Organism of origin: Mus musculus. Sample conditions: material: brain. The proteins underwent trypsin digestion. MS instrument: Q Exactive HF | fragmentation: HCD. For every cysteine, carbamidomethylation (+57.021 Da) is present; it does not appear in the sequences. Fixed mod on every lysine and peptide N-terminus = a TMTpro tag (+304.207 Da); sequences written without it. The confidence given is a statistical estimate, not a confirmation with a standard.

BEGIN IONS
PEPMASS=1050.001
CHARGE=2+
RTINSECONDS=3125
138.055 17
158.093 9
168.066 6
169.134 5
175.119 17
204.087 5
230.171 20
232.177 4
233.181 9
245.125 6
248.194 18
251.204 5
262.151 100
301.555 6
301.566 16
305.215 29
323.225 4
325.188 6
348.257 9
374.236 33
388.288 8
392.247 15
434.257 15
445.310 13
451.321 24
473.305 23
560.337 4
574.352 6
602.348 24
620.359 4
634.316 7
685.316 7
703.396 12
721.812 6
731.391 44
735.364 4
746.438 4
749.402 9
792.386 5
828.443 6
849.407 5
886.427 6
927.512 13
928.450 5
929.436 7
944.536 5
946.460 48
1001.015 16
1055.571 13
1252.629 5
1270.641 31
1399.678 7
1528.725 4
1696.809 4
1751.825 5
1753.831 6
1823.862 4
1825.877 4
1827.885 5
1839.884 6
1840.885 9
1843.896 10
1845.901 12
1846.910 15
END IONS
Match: S(+79.97)VEEPVQPGGTGLSDSR
Estimated confidence: confident
PTMs: phosphorylation on S1; Theoretical neutral mass: 2097.9904 Da; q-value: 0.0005; Protein match: Kinesin light chain (Klc2, Q91YS4); Protein positions: 586-602; Taxon: Mus musculus; Observed mass: 2097.987 Da
Fragment matches:
* 158.093 = y1-NH3
* 175.119 = y1
* 245.125 = y2-NH3
* 262.151 = y2
* 305.215 = cleaved tag
* 325.188 = int. PVQ
* 473.305 = b2-H3PO4
* 602.348 = b3-H3PO4
* 634.316 = y6
* 731.391 = b4-H3PO4
* 735.364 = y7
* 792.386 = y8
* 828.443 = b5-H3PO4
* 849.407 = y9
* 927.512 = b6-H3PO4
* 928.450 = y10-H2O
* 929.436 = y10-NH3
* 946.460 = y10
* 1001.015 = p-H3PO4 2+
* 1055.571 = b7-H3PO4
* 1252.629 = y13-H2O
* 1270.641 = y13
* 1399.678 = y14
* 1528.725 = y15